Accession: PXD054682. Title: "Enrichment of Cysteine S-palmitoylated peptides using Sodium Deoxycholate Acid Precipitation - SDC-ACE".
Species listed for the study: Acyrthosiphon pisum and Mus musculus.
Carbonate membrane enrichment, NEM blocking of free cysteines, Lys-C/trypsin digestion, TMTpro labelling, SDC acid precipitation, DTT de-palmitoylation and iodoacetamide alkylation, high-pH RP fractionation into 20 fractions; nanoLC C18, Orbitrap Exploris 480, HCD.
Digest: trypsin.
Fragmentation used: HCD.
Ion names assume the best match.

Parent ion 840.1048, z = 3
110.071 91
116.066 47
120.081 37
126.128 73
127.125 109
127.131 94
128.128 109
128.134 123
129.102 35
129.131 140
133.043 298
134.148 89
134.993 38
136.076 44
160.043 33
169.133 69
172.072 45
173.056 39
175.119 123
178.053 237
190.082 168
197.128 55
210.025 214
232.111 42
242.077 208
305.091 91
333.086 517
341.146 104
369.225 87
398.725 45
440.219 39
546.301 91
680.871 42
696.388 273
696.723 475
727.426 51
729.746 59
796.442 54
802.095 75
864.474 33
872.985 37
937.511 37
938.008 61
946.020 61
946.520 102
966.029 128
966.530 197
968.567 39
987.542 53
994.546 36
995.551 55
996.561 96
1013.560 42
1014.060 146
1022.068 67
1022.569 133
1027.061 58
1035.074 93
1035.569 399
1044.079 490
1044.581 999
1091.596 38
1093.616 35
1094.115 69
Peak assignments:
120.081 imm(F)
133.043 imm(C(cam))
173.056 b2
175.119 y1
305.091 a3
333.086 b3
369.225 y3
398.725 y7++
546.301 y10++
680.871 y13++
727.426 int(PVFQVR)
796.442 y7
937.511 y17-NH3++
938.008 y17-NH3++ isotope
946.020 y17++
946.520 y17++ isotope
994.546 y9
995.551 y18++
1035.074 y19-H2O++
1035.569 y19-NH3++
1044.079 y19++
1044.581 y19++ isotope
1091.596 y10
1093.616 y20++
1094.115 y20++ isotope
Proposed sequence: DGC(cam)VPVFQVRPTAPPTPSSRPPR
How sure: secure
Modified residues: carbamidomethylation on C3
Chemical formula: C110H176N34O32S
Backbone bonds with an ion: 11 of 22
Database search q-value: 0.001
Neutral mass: 2517.293 Da